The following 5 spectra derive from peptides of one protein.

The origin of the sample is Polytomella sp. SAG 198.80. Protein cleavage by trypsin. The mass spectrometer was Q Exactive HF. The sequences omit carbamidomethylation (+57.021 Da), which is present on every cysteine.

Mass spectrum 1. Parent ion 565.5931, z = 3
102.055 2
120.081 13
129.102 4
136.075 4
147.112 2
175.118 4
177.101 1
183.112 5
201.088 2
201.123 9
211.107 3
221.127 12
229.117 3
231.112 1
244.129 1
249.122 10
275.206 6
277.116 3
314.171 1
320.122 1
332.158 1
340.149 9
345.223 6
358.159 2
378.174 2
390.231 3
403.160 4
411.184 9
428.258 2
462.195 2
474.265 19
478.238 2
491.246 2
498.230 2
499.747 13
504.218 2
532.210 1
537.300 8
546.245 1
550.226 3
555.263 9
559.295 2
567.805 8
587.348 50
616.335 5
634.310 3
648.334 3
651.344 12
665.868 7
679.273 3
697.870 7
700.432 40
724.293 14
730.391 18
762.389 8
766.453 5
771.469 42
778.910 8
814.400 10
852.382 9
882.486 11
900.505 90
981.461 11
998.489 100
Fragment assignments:
102.055 → Imm-E
120.081 → Imm-F
129.102 → y1-18
136.075 → Imm-Y
147.112 → y1
275.206 → y2
320.122 → b3
390.231 → y3
403.160 → b4-18
462.195 → internal PSYN
499.747 → y8^2+
537.300 → y4
550.226 → b5-18
555.263 → y9-18^2+
634.310 → y5-17
651.344 → y5
679.273 → b6-18
724.293 → internal PSYNFD
814.400 → y6
981.461 → y8-17
998.489 → y8
Shortlist:
* DGFTFEPSYNFDKK (confidence 0.99)

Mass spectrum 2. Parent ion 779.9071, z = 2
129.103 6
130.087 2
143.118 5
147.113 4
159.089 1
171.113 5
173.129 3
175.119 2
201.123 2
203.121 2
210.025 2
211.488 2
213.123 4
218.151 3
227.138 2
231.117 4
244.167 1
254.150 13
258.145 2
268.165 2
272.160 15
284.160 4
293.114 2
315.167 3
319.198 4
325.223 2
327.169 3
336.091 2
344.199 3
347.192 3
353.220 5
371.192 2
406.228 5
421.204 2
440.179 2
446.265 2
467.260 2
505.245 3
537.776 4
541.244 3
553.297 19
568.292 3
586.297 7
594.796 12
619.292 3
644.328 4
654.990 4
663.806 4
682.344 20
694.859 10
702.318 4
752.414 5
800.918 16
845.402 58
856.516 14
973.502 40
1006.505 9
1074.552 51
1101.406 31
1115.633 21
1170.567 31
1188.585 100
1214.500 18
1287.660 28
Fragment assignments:
129.103 → y1-18
130.087 → y1-17
143.118 → a2
147.113 → y1
171.113 → b2
201.123 → y2-17
218.151 → y2
244.167 → a3
254.150 → b3-18
272.160 → b3
293.114 → internal YE
315.167 → internal TVN
319.198 → y3
353.220 → b4-18
406.228 → y4
440.179 → internal YEF
467.260 → b5-18
537.776 → y9^2+
553.297 → y5
568.292 → b10-18^2+
594.796 → y10^2+
644.328 → y11^2+
682.344 → y6
694.859 → y12^2+
845.402 → y7
973.502 → y8
1006.505 → b9
1074.552 → y9
1170.567 → y10-18
1188.585 → y10
1287.660 → y11
Shortlist:
* GLTVNTKYEFSTAK (confidence 0.99)

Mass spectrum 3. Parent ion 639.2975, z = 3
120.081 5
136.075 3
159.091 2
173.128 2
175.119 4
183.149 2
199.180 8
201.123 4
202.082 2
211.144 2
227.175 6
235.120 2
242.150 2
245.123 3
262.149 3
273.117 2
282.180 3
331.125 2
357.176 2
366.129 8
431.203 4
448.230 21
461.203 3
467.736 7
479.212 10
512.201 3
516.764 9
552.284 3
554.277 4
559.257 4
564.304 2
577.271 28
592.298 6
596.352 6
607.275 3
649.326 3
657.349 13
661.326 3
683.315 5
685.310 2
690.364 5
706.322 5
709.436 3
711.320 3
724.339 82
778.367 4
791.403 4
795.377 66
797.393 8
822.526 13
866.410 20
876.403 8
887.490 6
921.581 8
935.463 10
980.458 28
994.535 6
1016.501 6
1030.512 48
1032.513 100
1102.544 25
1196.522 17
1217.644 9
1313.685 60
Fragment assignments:
120.081 → Imm-F
136.075 → Imm-Y
159.091 → Imm-W
173.128 → a2
175.119 → y1
201.123 → b2
242.150 → internal LQ
245.123 → y2-17
262.149 → y2
331.125 → internal SEN
357.176 → internal DLQ
366.129 → internal SYD
431.203 → y3-17
448.230 → y3
461.203 → b4-18
479.212 → b4
559.257 → y4-18
564.304 → a5
577.271 → y4
592.298 → b5
706.322 → y5-18
724.339 → y5
795.377 → y6
866.410 → y7
980.458 → y8
1196.522 → y10
Shortlist:
* LSYDLQSENAAFEWSR (confidence 0.99)

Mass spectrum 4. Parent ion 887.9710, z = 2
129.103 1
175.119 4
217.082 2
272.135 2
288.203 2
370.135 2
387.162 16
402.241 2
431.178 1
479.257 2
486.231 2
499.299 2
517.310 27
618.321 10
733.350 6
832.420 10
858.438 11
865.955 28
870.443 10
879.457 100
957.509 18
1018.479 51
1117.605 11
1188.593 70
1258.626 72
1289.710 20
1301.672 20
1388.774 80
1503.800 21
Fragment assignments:
175.119 → y1
272.135 → b2
288.203 → y2
370.135 → b3-17
387.162 → b3
431.178 → internal DDVT
479.257 → b9^2+
486.231 → b4
499.299 → y4-18
517.310 → y4
858.438 → b8
879.457 → parent-17^2+
957.509 → b9
1258.626 → b12
1289.710 → y12
1388.774 → y13
1503.800 → y14
Shortlist:
* RDDVTASLVVSDQTLR (confidence 0.99)

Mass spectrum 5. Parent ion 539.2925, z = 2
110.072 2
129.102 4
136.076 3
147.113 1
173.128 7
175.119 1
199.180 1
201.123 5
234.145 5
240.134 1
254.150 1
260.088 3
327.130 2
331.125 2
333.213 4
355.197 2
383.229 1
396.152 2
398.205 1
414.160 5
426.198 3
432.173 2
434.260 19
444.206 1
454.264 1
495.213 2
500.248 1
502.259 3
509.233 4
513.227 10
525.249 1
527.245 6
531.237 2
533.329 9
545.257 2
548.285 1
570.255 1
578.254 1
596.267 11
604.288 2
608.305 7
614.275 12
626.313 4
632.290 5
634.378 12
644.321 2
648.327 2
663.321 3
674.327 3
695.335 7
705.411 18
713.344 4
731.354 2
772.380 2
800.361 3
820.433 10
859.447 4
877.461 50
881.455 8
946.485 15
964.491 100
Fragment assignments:
129.102 → y1-18
147.113 → y1
173.128 → a2
201.123 → b2
234.145 → y2
240.134 → b3-18
260.088 → internal SGD
331.125 → internal SGDA
333.213 → y3
426.198 → b5-18
434.260 → y4
444.206 → b5
527.245 → b6-18
533.329 → y5
545.257 → b6
626.313 → b7-18
634.378 → y6
644.321 → b7
705.411 → y7
820.433 → y8
859.447 → y9-18
877.461 → y9
946.485 → y10-18
964.491 → y10
Shortlist:
* ISGDATVTVSK (confidence 0.99)

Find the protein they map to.
Uncharacterized protein (PPAR00522_LOCUS17673, A0A7S0VB51, Polytomella parva).

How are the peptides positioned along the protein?
RDDVTASLVVSDQTLR (38-53), GLTVNTKYEFSTAK (74-87), ISGDATVTVSK (116-126), DGFTFEPSYNFDKK (149-162), LSYDLQSENAAFEWSR (179-194).

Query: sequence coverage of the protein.
Sequence coverage: 71/226 residues, 31%.